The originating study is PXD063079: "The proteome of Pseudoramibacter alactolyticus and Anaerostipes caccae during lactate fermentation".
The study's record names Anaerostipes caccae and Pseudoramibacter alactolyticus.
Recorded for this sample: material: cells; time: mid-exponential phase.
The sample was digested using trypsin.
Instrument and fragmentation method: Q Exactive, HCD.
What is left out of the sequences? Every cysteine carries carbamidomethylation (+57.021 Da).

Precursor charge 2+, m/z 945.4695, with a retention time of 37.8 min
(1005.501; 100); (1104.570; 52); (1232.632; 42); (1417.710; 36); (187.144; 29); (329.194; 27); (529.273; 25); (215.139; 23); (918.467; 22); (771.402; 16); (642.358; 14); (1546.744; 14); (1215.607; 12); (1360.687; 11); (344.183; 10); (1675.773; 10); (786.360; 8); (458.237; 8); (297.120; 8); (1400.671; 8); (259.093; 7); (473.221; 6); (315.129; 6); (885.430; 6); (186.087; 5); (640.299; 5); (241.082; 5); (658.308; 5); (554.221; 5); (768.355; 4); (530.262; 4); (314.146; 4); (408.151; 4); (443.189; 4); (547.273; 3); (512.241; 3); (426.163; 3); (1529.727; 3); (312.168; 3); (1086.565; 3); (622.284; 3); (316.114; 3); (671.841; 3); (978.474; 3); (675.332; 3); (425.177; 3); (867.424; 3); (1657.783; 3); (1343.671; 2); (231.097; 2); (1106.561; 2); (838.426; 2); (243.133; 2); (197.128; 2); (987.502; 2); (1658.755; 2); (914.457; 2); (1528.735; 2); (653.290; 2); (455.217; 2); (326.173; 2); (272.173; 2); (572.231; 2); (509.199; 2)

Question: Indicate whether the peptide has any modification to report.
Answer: None.

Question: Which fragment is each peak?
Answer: 272.173 y2, 329.194 y3, 458.237 y4, 529.273 y5, 642.358 y6, 771.402 y7, 918.467 y8, 1005.501 y9, 1104.570 y10, 1232.632 y11, 1360.687 y12, 1417.710 y13, 1546.744 y14, 1675.773 y15, 215.139 b2, 344.183 b3, 473.221 b4, 658.308 b6, 786.360 b7, 885.430 b8, 312.168 y3-NH3, 987.502 y9-H2O, 1086.565 y10-H2O, 1215.607 y11-NH3, 671.841 y12-H2O²⁺, 1400.671 y13-NH3, 1528.735 y14-H2O, 1529.727 y14-NH3, 1657.783 y15-H2O, 1658.755 y15-NH3, 197.128 b2-H2O, 326.173 b3-H2O, 455.217 b4-H2O, 512.241 b5-H2O, 640.299 b6-H2O, 768.355 b7-H2O, 867.424 b8-H2O, 187.144 a2, 186.087 int(GQ), 231.097 int(EE-CO), 241.082 int(EE-H2O), 243.133 int(LE), 259.093 int(EE), 297.120 int(EGQ-H2O), 314.146 int(GQQ), 315.129 int(EGQ), 316.114 int(EEG), 443.189 int(EGQQ)

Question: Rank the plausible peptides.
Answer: TLEEGQQVSFEIAEGPR (99%)

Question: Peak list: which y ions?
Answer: y2, y3, y4, y5, y6, y7, y8, y9, y10, y11, y12, y13, y14 and y15.